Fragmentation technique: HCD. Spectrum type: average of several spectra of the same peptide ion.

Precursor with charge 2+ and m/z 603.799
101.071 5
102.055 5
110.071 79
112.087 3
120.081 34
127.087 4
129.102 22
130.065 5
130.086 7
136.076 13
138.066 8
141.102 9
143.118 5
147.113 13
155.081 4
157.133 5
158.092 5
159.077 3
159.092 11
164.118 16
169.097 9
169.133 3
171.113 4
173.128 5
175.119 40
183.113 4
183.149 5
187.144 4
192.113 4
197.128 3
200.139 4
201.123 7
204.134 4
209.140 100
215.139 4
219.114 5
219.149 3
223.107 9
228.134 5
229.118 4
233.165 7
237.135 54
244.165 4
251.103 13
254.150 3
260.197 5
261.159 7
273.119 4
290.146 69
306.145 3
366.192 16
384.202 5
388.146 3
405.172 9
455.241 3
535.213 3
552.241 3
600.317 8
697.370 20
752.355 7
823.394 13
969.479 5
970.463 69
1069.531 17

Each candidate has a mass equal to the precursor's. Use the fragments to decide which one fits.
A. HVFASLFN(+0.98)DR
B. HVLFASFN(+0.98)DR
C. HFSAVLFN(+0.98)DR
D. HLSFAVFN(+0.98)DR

A, sequence HVFASLFN(+0.98)DR. Ion matches (b and y): 11 for A, 7 for B, 5 for C and 5 for D.

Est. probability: 99%
What each peak is: H immonium = 110.07 | R-NH3 immonium = 112.09 | F immonium = 120.08 | y1-NH3 = 158.09 | internal AS = 159.08 | internal SL-CO = 173.13 | y1 = 175.12 | internal SL-H2O = 183.11 | internal SL = 201.12 | a2 = 209.14 | internal FA = 219.11 | internal LF-CO = 233.17 | b2 = 237.14 | internal LF = 261.16 | y2-NH3 = 273.12 | y2 = 290.15 | internal FAS = 306.15 | b3-H2O = 366.19 | b3 = 384.20 | y3-NH3 = 388.15 | y3 = 405.17 | b4 = 455.24 | y4-NH3 = 535.21 | y4 = 552.24 | y6 = 752.36 | y7 = 823.39 | y8 = 970.46 | y9 = 1069.53